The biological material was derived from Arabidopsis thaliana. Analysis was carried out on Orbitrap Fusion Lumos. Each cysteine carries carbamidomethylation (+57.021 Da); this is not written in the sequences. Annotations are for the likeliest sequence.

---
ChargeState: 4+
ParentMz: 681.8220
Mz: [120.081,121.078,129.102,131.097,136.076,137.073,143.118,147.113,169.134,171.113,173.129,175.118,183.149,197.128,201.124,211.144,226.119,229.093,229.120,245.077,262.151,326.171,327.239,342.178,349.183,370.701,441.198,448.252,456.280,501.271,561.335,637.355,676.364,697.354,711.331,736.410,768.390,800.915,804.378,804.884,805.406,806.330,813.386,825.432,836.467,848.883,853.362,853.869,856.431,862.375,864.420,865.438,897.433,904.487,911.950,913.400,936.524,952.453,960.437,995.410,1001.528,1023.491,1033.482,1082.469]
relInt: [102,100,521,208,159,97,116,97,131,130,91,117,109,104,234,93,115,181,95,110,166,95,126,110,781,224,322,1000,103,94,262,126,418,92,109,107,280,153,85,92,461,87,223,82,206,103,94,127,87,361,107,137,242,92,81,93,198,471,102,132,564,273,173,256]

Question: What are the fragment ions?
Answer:
y4 448.252
y3 349.183
y9 1001.528
y7 805.406
y6 676.364
b15^2+ 862.375
internal-PVED 441.198
b8-98 768.390
y5 561.335
b19^2+ 1082.469
b9-98 897.433
internal-VE-28 201.124
b15-98^2+ 813.386
b19-98^2+ 1033.482
y2 262.151
y14^2+ 800.915
y15^2+ 865.438
b9 995.410
internal-PV-28 169.134
b15-17^2+ 853.869
b3 327.239
y1 175.118
internal-ED 245.077
internal-PV 197.128
b4 456.280
b17^2+ 960.437
internal-PVE 326.171
internal-VE 229.120
y9^2+ 501.271
b15-18^2+ 853.362
b2-17 211.144
b7-98 697.354
y15-18^2+ 856.431

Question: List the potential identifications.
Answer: {"KVVEGDS(+79.97)AEEDENKLPVEDIVSSR": "secure, 99%"}